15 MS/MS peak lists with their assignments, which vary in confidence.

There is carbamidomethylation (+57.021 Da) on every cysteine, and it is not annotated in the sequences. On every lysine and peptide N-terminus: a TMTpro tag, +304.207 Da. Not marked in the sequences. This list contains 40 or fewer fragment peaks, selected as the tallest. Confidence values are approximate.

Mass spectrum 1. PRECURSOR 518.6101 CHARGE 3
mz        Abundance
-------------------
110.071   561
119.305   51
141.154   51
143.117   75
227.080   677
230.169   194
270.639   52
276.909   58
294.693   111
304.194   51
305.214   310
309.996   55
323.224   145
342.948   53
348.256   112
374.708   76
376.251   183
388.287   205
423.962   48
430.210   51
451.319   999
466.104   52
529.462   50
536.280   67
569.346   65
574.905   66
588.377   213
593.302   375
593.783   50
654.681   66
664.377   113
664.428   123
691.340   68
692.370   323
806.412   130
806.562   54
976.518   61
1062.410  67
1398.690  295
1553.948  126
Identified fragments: 451.319 y1, 588.377 y2, 294.693 y2²⁺, 374.708 y3²⁺, 376.251 b1, 536.280 b2, 593.302 b3, 692.370 b4, 806.412 b5, 348.256 a1, 664.377 a4, 110.071 H immonium, 305.214 cleaved tag
Likeliest peptide: ACGVNCHK
Estimated probability: 0.99
Alternative assignments: none

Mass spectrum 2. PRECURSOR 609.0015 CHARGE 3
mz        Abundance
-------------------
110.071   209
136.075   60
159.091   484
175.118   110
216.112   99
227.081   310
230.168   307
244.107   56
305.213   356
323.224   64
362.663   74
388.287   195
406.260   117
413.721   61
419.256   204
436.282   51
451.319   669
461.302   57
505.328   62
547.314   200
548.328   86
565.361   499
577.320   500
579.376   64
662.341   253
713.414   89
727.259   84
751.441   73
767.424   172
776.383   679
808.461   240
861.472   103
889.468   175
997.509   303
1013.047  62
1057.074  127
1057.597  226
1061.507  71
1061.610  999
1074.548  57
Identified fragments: 451.319 y1, 565.361 y2, 751.441 y3, 808.461 y4, 419.256 b1, 547.314 b2, 662.341 b3, 776.383 b4, 889.468 b5, 1074.548 b7, 861.472 a5, 216.112 internal GW-CO, 244.107 internal GW, 159.091 W immonium, 305.213 cleaved tag
Likeliest peptide: NQDNLQGWNK
Estimated probability: 0.99
Alternative assignments: none

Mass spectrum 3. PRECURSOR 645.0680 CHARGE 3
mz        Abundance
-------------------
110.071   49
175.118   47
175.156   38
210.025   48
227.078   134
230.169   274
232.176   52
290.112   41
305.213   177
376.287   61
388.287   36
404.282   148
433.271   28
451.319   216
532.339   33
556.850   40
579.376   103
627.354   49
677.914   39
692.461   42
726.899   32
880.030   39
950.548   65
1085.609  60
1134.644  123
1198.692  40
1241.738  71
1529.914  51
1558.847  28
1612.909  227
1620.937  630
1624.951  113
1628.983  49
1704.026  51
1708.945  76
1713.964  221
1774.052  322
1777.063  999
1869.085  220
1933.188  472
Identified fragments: 451.319 y1, 579.376 y2, 692.461 y3, 950.548 y5, 1529.914 y7, 404.282 b1, 556.850 b4²⁺, 1241.738 b5, 677.914 b6²⁺, 376.287 a1, 1933.188 p, 305.213 cleaved tag
Likeliest peptide: VFKEEIQK
Estimated probability: 0.99
Alternative assignments: none

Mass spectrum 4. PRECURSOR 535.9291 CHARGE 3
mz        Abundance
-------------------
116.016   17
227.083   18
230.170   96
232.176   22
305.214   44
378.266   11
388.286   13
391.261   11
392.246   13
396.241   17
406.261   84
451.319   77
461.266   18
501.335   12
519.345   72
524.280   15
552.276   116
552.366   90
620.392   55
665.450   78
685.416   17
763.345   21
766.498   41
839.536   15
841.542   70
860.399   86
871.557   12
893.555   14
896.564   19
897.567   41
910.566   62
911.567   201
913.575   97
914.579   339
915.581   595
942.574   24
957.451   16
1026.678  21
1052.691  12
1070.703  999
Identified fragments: 763.345 y8, 860.399 y9, 957.451 y10, 392.246 b1, 552.276 b2, 524.280 a2, 305.214 cleaved tag
Likeliest peptide: SCPPPGGSWGSGR
Estimated probability: 0.90
Alternative assignments: none

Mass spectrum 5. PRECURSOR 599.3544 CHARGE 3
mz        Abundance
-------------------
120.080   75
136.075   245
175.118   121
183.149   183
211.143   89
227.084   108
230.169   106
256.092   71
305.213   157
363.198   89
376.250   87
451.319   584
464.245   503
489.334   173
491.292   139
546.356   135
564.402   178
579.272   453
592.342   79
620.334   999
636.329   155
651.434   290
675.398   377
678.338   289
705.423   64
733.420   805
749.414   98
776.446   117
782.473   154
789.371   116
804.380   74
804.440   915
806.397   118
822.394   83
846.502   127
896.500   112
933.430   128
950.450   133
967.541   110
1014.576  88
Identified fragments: 451.319 y1, 564.402 y2, 651.434 y3, 782.473 y4, 376.250 b1, 489.334 b2, 546.356 b3, 675.398 b4, 804.440 b5, 1014.576 b7, 776.446 a5, 305.213 cleaved tag
Likeliest peptide: ALGEEPLMSLK
Estimated probability: 0.99
Alternative assignments: none

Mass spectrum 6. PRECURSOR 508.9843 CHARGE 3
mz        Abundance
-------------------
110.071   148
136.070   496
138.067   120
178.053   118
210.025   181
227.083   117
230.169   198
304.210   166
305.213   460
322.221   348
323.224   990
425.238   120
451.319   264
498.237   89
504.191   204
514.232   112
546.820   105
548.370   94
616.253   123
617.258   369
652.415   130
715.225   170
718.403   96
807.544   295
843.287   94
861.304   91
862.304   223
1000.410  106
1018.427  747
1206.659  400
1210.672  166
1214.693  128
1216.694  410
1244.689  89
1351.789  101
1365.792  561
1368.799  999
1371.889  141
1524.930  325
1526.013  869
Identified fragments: 451.319 y1, 304.210 y2²⁺, 807.544 y4, 718.403 b4, 1524.930 p, 305.213 cleaved tag
Likeliest peptide: GLQDSIRK
Estimated probability: 0.90
Alternative assignments: none

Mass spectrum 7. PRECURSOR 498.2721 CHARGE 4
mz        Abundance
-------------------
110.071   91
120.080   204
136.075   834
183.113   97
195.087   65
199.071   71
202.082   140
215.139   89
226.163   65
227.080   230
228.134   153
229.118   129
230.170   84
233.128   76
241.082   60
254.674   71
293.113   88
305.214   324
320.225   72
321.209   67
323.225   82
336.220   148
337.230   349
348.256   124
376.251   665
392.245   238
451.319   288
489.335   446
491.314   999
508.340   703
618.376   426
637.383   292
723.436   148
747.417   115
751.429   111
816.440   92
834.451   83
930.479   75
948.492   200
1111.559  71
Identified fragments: 451.319 y1, 226.163 y1²⁺, 508.340 y2, 254.674 y2²⁺, 637.383 y3, 376.251 b1, 489.335 b2, 618.376 b3, 747.417 b4, 834.451 b5, 948.492 b6, 1111.559 b7, 491.314 y2-NH3, 816.440 b5-H2O, 930.479 b6-H2O, 348.256 a1, 202.082 internal SN, 293.113 internal YE, 136.075 Y immonium, 305.214 cleaved tag
Likeliest peptide: ALEESNYELEGK
Estimated probability: 0.99
Alternative assignments: none

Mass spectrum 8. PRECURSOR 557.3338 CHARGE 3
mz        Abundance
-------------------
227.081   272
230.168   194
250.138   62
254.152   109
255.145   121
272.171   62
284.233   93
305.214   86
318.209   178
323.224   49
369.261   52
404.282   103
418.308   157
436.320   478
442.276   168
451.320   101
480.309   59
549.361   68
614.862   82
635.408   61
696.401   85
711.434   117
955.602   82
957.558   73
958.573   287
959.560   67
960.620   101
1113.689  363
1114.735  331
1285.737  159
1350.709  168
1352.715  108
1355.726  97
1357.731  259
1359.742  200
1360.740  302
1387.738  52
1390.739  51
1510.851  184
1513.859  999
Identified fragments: 272.171 y2, 442.276 y4, 369.261 b1²⁺, 614.862 b5²⁺, 1285.737 b6, 255.145 y2-NH3, 305.214 cleaved tag
Likeliest peptide: KTNFEGLPR
Estimated probability: 0.90
Alternative assignments: none

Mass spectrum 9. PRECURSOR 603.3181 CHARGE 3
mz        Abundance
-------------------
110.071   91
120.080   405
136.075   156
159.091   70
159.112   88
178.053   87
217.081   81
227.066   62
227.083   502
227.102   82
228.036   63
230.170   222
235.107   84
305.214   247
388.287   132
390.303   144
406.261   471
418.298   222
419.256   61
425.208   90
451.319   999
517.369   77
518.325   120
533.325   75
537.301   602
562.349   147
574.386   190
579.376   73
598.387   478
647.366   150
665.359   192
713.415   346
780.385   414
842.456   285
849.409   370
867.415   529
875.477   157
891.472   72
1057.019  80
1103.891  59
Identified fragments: 451.319 y1, 598.387 y2, 713.415 y3, 842.456 y4, 406.261 b1, 537.301 b2, 665.359 b3, 780.385 b4, 867.415 b5, 849.409 b5-H2O, 120.080 F immonium, 305.214 cleaved tag
Likeliest peptide: TMQDSVEDFK
Estimated probability: 0.99
Alternative assignments: none

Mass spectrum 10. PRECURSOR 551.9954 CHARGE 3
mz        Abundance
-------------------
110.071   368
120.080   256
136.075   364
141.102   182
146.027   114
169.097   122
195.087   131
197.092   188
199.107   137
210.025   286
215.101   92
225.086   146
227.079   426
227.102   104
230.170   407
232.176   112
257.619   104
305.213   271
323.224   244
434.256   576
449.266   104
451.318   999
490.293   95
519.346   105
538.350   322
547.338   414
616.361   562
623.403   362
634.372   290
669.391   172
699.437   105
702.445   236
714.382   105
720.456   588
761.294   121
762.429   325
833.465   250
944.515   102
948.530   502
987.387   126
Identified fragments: 451.318 y1, 623.403 y3, 720.456 y4, 434.256 b1, 547.338 b2, 634.372 b3, 762.429 b4, 833.465 b5, 702.445 y4-H2O, 616.361 b3-H2O, 519.346 a2, 141.102 internal PA-CO, 169.097 internal PA, 199.107 internal TP, 305.213 cleaved tag
Likeliest peptide: EISQATPATK
Estimated probability: 0.99
Alternative assignments: none

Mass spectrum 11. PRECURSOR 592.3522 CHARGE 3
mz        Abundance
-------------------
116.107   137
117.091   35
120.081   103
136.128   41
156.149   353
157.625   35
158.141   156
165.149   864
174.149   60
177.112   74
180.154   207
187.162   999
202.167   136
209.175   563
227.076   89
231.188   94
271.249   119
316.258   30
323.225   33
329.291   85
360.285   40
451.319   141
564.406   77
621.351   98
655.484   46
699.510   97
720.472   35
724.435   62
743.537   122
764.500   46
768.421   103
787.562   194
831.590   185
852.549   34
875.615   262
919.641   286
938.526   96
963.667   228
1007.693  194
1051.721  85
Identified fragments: 451.319 y1, 564.406 y2, 724.435 y3, 621.351 b3, 768.421 b4, 938.526 b6, 120.081 F immonium
Likeliest peptide: TSQFLGICIK
Estimated probability: 0.90
Alternative assignments: none

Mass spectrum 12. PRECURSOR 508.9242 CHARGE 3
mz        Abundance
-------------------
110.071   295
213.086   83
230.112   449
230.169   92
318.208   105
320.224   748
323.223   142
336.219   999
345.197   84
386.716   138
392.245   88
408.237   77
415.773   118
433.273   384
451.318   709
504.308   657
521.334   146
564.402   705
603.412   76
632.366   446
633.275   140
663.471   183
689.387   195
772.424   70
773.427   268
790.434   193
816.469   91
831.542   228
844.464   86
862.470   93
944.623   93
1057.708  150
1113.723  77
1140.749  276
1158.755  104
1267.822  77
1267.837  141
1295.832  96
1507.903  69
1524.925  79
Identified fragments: 633.275 y6, 392.245 b1
Likeliest peptide: SLCNLGSCGPR
Estimated probability: 0.60
Alternative assignments: none

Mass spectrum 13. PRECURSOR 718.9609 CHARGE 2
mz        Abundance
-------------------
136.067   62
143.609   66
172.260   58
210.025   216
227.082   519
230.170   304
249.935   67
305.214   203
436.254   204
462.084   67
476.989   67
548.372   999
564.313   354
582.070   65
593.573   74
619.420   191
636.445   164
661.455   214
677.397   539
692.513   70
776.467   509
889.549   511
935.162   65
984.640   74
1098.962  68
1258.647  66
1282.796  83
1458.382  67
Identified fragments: 548.372 y2, 661.455 y3, 436.254 b1, 564.313 b2, 677.397 b3, 776.467 b4, 889.549 b5, 984.640 y6-NH3, 305.214 cleaved tag
Likeliest peptide: MQLVLPK
Estimated probability: 0.95
Alternative assignments: none

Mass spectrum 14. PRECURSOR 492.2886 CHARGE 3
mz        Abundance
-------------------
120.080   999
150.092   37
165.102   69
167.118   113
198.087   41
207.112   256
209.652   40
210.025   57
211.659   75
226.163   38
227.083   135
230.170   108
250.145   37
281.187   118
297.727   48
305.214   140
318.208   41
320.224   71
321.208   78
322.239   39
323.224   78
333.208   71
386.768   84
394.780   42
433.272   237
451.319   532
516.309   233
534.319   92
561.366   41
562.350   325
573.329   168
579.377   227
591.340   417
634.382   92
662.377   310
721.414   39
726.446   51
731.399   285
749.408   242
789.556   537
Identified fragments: 451.319 y1, 226.163 y1²⁺, 579.377 y2, 726.446 y3, 433.272 b1, 534.319 b2, 591.340 b3, 662.377 b4, 749.408 b5, 561.366 y2-H2O, 562.350 y2-NH3, 516.309 b2-H2O, 573.329 b3-H2O, 731.399 b5-H2O, 634.382 a4, 721.414 a5, 120.080 F immonium, 305.214 cleaved tag
Likeliest peptide: QTGASFQK
Estimated probability: 0.99
Alternative assignments: none

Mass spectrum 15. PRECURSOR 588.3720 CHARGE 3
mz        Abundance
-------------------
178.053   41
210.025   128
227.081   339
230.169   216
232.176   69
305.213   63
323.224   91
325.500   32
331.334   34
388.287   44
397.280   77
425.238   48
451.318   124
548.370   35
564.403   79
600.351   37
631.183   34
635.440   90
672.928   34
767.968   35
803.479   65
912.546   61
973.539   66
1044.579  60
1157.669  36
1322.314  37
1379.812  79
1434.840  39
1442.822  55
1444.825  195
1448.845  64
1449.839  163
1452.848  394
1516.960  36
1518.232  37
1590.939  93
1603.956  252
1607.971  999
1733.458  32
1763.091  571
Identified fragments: 451.318 y1, 564.403 y2, 635.440 y3, 912.546 y5, 672.928 y6²⁺, 600.351 b5²⁺, 1763.091 p, 305.213 cleaved tag
Likeliest peptide: NKYNALK
Estimated probability: 0.90
Alternative assignments: none

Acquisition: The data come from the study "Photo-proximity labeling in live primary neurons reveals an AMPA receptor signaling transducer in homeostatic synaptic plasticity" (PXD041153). The origin of the sample is Rattus norvegicus. Digest: trypsin. Spectrometer: Orbitrap Exploris 480. Note that fragments of known charge are reported as if singly charged.